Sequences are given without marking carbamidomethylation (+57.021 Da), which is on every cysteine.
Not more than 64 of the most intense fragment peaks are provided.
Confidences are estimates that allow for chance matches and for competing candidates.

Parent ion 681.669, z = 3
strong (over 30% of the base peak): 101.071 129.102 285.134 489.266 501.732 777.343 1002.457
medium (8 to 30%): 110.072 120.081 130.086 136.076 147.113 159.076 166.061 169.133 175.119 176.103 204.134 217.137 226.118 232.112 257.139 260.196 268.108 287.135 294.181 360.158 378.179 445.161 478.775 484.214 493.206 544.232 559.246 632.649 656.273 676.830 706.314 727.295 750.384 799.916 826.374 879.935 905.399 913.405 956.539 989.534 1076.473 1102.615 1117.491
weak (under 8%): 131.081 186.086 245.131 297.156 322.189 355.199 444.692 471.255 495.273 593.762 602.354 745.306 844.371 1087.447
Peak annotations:
147.11 → y1
204.13 → y2
489.27 → y5
602.35 → y6
956.54 → y9
478.78 → y9(2+)
750.38 → y15(2+)
799.92 → y16(2+)
879.94 → y17(2+)
632.65 → y18(3+)
285.13 → b2
445.16 → b3
544.23 → b4
745.31 → b7
844.37 → b8
1087.45 → b10
129.10 → y1-18
130.09 → y1-17
471.26 → y5-18
727.30 → b7-18
826.37 → b8-18
257.14 → a2
355.20 → internal PEK
101.07 → immonium Q
110.07 → immonium H
120.08 → immonium F
Leading candidate: FHCVGGSVQDPEKIPSTGK (99%)
Modifications: only the fixed ones | Calculated mass: 2041.9891 Da | Bonds covered: 11 of 18 | Organism: Homo sapiens | Order taken from the database: G5-S7, Q9-D10, P11-K13, P15-T17
Probably mixed in: TGQYSGIYDCAK, charge 2, m/z 681.80; its peaks: b2 159.08, b3 287.14, y3 378.18, y4 493.21, y5 656.27, y8 913.41, y9 1076.47

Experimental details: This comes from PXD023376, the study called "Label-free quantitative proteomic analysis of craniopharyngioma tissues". Species sampled: Homo sapiens. Peptides were produced with trypsin as the protease. Peptides were fragmented with HCD and the spectra were recorded on Q Exactive Plus.